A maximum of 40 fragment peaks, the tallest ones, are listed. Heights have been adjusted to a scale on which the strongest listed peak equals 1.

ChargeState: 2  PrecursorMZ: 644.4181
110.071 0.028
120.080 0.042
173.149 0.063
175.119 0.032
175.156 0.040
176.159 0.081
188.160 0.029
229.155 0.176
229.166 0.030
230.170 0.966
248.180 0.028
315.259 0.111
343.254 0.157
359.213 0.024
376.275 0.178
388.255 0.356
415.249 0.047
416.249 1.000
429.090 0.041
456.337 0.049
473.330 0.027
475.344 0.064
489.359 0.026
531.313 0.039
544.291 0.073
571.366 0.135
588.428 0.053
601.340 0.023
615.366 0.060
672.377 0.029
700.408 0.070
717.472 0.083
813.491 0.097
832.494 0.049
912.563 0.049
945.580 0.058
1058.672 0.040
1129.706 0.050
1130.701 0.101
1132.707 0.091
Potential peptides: {"[TMT6plex]-LLDELVK[TMT6plex]": 0.99}
Molecular formula: C54[13C]8H108N10[15N]2O16
Monoisotopic mass: 1286.8215 Da
Precursor mass error: +0.1 ppm
Cleavages seen: 6 of 6
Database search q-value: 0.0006
Neutral mass: 1286.822 Da
Marked peaks:
230.170	tag ion
376.275	y1
343.254	b1
571.366	b3
315.259	a1
813.491	b5
717.472	y4
700.408	b4
475.344	y2
945.580	y6
588.428	y3
456.337	b2
912.563	b6
832.494	y5

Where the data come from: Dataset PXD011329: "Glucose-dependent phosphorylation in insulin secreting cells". The specimen is from Rattus norvegicus. Experimental condition: strain: INS-1E; material: cell lysate; medium: Krebs-Ringer bicarbonate HEPES buffer; multiplexed conditions: high glucose 16.7 mM and low glucose 2.5 mM at 5, 30 and 60 min. Proteins were digested with trypsin. MS used: LTQ Orbitrap Elite.